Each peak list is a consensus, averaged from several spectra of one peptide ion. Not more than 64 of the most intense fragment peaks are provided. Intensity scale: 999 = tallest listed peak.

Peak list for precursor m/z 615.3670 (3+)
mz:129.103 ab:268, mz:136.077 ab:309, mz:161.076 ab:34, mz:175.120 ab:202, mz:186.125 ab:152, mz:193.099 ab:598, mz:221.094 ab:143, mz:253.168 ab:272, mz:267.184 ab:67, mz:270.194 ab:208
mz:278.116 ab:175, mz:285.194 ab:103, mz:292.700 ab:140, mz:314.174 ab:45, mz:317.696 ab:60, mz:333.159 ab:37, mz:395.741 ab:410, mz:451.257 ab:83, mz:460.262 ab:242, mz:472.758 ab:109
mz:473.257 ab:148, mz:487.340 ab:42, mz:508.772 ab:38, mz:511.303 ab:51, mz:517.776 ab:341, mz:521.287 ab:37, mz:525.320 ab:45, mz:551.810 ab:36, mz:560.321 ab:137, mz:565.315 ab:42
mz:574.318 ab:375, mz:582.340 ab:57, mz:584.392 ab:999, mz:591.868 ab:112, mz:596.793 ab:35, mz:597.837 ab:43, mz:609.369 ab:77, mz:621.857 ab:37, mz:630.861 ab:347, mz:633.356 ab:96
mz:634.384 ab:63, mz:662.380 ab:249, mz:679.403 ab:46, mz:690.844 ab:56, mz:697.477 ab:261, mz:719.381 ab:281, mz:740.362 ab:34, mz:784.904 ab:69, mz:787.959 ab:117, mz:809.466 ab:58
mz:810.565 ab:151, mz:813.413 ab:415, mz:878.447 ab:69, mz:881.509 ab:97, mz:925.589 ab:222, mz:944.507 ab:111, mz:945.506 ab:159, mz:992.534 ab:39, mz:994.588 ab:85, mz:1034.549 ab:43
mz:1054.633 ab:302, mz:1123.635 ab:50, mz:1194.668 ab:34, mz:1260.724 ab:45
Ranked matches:
1. LRPGTHKEDILPALKR: 99%
Modified residues: none | Matched intensity: 56% | Organism: Escherichia coli
Peak labels: y1 = 175.120, b2-NH3 = 253.168, b2 = 270.194, y5++ = 292.700, b7++ = 395.741, b8-H2O++ = 451.257, b8++ = 460.262, y4 = 487.340, b9-H2O++ = 508.772, b9++ = 517.776, internal PGTHK = 521.287, b5 = 525.320, b10-H2O++ = 565.315, b10++ = 574.318, y5 = 584.392, y10++ = 591.868, parent-H2O+++ = 609.369, b11-H2O++ = 621.857, b11++ = 630.861, a6 = 634.384, b6 = 662.380, y6 = 697.477, y14++ = 787.959, y7 = 810.565, y8 = 925.589, b9 = 1034.549, y9 = 1054.633, b11 = 1260.724

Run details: The material is from Escherichia coli. Spectra were acquired by HCD fragmentation.